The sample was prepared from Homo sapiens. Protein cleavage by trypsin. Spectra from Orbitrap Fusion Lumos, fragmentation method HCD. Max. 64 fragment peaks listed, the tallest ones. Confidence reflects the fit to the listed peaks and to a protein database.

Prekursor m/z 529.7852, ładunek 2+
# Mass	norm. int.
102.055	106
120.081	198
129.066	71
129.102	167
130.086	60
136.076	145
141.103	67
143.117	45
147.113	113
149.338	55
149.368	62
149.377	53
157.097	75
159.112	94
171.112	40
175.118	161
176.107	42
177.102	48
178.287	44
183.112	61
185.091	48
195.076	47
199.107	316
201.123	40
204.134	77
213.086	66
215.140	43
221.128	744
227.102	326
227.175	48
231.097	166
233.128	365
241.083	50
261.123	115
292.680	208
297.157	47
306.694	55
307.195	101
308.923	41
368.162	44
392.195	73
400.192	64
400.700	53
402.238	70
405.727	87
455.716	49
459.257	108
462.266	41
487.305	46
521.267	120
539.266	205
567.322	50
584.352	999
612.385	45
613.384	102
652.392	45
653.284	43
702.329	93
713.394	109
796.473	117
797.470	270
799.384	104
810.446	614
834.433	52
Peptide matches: {"TFPEPAQLR": "very high"}
Calculated mass: 1057.5556 Da | Error: +0.2 ppm | Cleavages seen: 4 of 8 | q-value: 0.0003 | Source protein: Zinc finger protein 579 (ZNF579, Q8NAF0) | Neutral mass: 1057.556 Da | Order not fixed by the main ion series: T1-F2, P5-L8
Assignments:
- E immonium, 102.055
- F immonium, 120.081
- y(1), 175.118
- int. PE-CO, 199.107
- a(2), 221.128
- int. PE, 227.102
- y(5)++, 292.680
- int. PAQ, 297.157
- y(7)++, 405.727
- prec-NH3++, 521.267
- y(5)-NH3, 567.322
- y(5), 584.352
- y(6), 713.394
- y(7), 810.446